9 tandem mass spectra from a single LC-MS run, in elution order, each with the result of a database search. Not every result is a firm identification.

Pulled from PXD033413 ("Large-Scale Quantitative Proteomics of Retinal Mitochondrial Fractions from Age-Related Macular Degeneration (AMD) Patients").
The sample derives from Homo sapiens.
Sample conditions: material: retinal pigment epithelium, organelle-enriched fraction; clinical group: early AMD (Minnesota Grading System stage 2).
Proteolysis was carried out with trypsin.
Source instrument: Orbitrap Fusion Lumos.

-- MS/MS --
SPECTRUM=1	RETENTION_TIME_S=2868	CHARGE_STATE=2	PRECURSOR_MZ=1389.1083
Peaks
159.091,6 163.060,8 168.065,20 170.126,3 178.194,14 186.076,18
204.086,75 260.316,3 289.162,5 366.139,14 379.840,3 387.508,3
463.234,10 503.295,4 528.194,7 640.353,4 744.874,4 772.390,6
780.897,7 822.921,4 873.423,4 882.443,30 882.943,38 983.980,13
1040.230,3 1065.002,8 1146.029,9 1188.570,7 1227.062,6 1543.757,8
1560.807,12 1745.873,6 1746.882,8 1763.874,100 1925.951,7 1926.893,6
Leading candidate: LYWISSGN[Glycan:HexNAc2Hex5]HTINR
Certainty: 0.90
Alternative assignments: n/a
Explained intensity: 80%; Cleavages seen: 4 of 12; Neutral mass: 2776.202 Da; Stretches of unproven order: L1-W3, I4-N8, T10-I11, N12-R13
Ions assigned:
159.091: imm. W
168.065: HexNAc-2H2O
186.076: HexNAc-H2O
204.086: HexNAc
289.162: y2
366.139: HexHexNAc
463.234: b3
503.295: y4
528.194: Hex2HexNAc
640.353: y5
780.897: Y0^2
882.443: Y1^2
882.943: Y1^2 M+1
983.980: Y2^2
1065.002: Y3^2
1146.029: Y4^2
1227.062: Y5^2
1560.807: Y0
1763.874: Y1

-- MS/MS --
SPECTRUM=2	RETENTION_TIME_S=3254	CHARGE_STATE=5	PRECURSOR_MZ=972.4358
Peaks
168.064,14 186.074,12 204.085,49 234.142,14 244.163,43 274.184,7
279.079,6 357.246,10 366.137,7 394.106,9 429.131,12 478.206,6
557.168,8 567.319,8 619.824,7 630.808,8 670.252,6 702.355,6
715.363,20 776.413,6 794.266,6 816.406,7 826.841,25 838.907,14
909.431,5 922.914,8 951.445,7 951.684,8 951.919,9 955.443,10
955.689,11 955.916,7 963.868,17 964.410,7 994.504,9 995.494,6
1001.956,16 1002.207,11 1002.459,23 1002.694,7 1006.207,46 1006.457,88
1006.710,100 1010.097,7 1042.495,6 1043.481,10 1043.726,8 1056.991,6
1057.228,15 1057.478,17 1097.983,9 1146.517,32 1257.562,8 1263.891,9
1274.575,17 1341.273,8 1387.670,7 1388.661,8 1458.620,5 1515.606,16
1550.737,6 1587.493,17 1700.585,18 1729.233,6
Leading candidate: VVRPDSELGERPPEDNQSFQYDHEAFLGKEDSK carrying about 1038 Da of N-glycan of unsettled composition, taking the precursor as the M+1 isotope peak
Certainty: 0.90
Alternative assignments: n/a
Neutral mass: 4857.143 Da
Ions assigned:
168.064: HexNAc-2H2O
186.074: HexNAc-H2O
204.085: HexNAc
234.142: y2
366.137: HexHexNAc
478.206: y4
567.319: b5
619.824: b11^2
630.808: y11^2
776.413: y7
838.907: b15^2
951.445: b17-NH3^2
955.443: Y0^4
955.689: Y0^4 M+1
994.504: y9
1006.207: Y1^4
1006.457: y17-NH3^2
1056.991: Y2^4
1341.273: Y1^3

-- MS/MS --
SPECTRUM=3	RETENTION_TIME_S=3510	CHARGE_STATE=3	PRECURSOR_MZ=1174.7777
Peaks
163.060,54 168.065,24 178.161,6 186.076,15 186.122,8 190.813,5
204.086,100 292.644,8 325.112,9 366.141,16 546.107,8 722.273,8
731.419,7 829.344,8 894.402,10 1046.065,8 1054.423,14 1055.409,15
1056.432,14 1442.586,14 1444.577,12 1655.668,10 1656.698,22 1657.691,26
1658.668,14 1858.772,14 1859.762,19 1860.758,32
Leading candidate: N[Glycan:HexNAc2Hex9]VC[Carbamidomethyl]DIC[Carbamidomethyl]TDDLMGSR with an M+2 precursor
Certainty: 0.90
Alternative assignments: n/a
Explained intensity: 55%; Cleavages seen: 3 of 13; Neutral mass: 3521.311 Da (M+2 peak); Stretches of unproven order: N1-V2, C3-I5, T7-R14
Ions assigned:
168.065: HexNAc-2H2O
186.076: HexNAc-H2O
186.122: a2
204.086: HexNAc
366.141: HexHexNAc
894.402: y8
1054.423: y9
1442.586: y12
1655.668: Y0
1858.772: Y1
1859.762: Y1 M+1
1860.758: Y1 M+2

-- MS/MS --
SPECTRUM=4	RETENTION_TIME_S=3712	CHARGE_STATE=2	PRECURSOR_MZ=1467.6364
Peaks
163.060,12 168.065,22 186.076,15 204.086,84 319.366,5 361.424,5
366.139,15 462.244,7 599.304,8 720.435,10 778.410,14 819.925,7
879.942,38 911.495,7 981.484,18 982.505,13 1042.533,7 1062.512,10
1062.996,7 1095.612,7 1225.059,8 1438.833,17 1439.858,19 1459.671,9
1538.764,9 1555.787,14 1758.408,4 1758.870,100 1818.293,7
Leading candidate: SAN[Glycan:HexNAc2Hex6]STLAQALHWTR
Certainty: 0.90
Alternative assignments: n/a
Explained intensity: 75%; Cleavages seen: 5 of 13; Neutral mass: 2933.258 Da; Stretches of unproven order: S1-T5, Q8-L10, W12-R14
Ions assigned:
168.065: HexNAc-2H2O
186.076: HexNAc-H2O
204.086: HexNAc
366.139: HexHexNAc
462.244: y3
599.304: y4
778.410: Y0^2
879.942: Y1^2
911.495: y7
981.484: Y2^2
982.505: y8
1062.512: Y3^2
1095.612: y9
1555.787: Y0
1758.870: Y1

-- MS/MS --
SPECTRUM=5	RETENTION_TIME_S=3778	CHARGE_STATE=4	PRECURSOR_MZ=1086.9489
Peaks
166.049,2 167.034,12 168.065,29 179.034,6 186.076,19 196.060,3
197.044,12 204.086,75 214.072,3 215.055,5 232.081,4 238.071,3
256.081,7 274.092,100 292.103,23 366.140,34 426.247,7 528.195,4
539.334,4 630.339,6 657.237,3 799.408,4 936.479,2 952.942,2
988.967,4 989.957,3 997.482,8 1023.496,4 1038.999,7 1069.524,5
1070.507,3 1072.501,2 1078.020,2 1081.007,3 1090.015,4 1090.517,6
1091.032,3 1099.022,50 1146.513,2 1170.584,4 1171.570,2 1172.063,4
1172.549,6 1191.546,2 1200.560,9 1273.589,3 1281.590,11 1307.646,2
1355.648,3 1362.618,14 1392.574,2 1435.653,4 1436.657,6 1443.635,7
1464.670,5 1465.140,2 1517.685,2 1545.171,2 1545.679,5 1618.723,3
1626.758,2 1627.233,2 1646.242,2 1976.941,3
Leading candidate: TN[Glycan:HexNAc4Hex5Fuc1NeuAc2]ITQEHFSHMELPGPR
Certainty: 0.90
Alternative assignments: n/a
Explained intensity: 73%; Cleavages seen: 8 of 16; Neutral mass: 4343.766 Da; Stretches of unproven order: T1-Q5, M11-E12, P14-R17
Ions assigned:
168.065: HexNAc-2H2O
186.076: HexNAc-H2O
204.086: HexNAc
274.092: NeuAc-H2O
292.103: NeuAc
366.140: HexHexNAc
426.247: y4
528.195: Hex2HexNAc
539.334: y5
657.237: HexHexNAcNeuAc
799.408: y7
936.479: y8
997.482: Y0^2
1023.496: y9
1099.022: Y1^2
1170.584: y10
1172.063: Y1+Fuc^2
1200.560: Y2^2
1273.589: Y2+Fuc^2
1281.590: Y3^2
1307.646: y11
1362.618: Y4^2
1436.657: y12
1443.635: Y5^2

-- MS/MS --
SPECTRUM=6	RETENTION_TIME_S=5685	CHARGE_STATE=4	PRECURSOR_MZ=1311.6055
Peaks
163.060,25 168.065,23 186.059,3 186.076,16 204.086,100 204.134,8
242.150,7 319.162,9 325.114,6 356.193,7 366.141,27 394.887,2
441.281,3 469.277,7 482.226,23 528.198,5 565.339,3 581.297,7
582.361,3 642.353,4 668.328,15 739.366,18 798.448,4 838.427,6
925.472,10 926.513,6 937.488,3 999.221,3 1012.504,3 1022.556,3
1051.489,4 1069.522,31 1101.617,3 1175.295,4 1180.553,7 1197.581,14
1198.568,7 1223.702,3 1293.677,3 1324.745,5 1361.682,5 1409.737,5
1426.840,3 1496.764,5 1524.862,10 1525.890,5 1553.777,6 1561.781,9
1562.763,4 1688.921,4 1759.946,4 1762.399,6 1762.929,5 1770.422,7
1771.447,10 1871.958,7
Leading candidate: IQNILSEKPTVTTVYANN[Glycan:HexNAc2Hex8]GSVLQGSSVASVYDGK with an M+1 precursor
Certainty: 0.90
Alternative assignments: n/a
Explained intensity: 77%; Cleavages seen: 22 of 33; Neutral mass: 5242.393 Da (M+1 peak); Stretches of unproven order: I1-Q2, S6-E7, K8-V11, T13-V14, Y15-N18, V21-L22, G33-K34
Ions assigned:
168.065: HexNAc-2H2O
186.076: HexNAc-H2O
204.086: HexNAc
204.134: y2
242.150: b2
319.162: y3
356.193: b3
366.141: HexHexNAc
441.281: a4
469.277: b4
482.226: y4
528.198: Hex2HexNAc
565.339: b5-NH3
581.297: y5
582.361: b5
668.328: y6
739.366: y7
798.448: b7
838.427: y8
925.472: y9
1012.504: y10
1022.556: b19^2
1051.489: y11-H2O
1069.522: y11
1180.553: y12-NH3
1197.581: y12
1223.702: b11
1324.745: b12
1409.737: y14
1496.764: y15
1524.862: b14
1553.777: y16
1770.422: Y0^2
1871.958: Y1^2

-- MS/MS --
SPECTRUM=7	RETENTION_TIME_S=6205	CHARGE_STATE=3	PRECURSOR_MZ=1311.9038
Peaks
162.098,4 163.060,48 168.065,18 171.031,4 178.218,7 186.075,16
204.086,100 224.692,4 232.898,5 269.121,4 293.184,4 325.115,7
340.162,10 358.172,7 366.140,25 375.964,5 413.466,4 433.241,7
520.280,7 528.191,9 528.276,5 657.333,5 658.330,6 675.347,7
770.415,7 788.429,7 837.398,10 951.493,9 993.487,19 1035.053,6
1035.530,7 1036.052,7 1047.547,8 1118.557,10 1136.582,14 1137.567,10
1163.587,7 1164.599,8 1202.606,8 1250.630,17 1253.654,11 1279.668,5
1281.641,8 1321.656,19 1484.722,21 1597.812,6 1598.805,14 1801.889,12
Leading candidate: no confident match
Neutral mass: 3932.690 Da

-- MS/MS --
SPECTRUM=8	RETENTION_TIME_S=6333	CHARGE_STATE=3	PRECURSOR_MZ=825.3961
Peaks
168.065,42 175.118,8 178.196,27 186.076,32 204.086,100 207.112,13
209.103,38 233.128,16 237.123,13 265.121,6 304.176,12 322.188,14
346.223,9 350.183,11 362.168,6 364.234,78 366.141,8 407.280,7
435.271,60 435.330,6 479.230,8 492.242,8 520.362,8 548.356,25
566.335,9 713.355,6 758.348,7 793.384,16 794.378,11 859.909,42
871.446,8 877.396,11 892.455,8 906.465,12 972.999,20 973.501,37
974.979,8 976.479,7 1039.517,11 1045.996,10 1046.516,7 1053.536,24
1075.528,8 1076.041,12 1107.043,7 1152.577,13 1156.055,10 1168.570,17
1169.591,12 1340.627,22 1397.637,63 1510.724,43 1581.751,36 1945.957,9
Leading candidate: LLHALGGDDFLGMLN[Glycan:HexNAc2Hex2]R with an M+2 precursor
Certainty: 0.90
Alternative assignments: n/a
Explained intensity: 44%; Cleavages seen: 6 of 15; Neutral mass: 2473.166 Da (M+2 peak); Stretches of unproven order: L1-H3, G6-D9, L11-N15
Ions assigned:
168.065: HexNAc-2H2O
175.118: y1
186.076: HexNAc-H2O
204.086: HexNAc
322.188: int. LHA
346.223: b3-H2O
364.234: b3
366.141: HexHexNAc
435.271: b4
520.362: a5
548.356: b5
871.446: Y0^2
892.455: b9
972.999: Y1^2
973.501: Y1^2 M+1
1039.517: b10

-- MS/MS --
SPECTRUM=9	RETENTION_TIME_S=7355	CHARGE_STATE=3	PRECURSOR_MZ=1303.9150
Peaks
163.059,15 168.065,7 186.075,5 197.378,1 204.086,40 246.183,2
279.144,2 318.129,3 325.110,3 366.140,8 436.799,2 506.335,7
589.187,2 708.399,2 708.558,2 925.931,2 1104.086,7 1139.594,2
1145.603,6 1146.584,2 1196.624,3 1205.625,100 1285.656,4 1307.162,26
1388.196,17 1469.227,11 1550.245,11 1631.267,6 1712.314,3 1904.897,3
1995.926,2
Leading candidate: STEILQDLTDRN[Glycan:HexNAc2Hex8]ISDFLVK
Certainty: 0.90
Alternative assignments: n/a
Explained intensity: 81%; Cleavages seen: 4 of 18; Neutral mass: 3908.723 Da; Stretches of unproven order: S1-E3, I4-I13, S14-D15, F16-L17, V18-K19
Ions assigned:
168.065: HexNAc-2H2O
186.075: HexNAc-H2O
204.086: HexNAc
246.183: y2
318.129: b3
366.140: HexHexNAc
506.335: y4
708.399: y6
1104.086: Y0^2
1205.625: Y1^2
1307.162: Y2^2
1388.196: Y3^2
1469.227: Y4^2
1550.245: Y5^2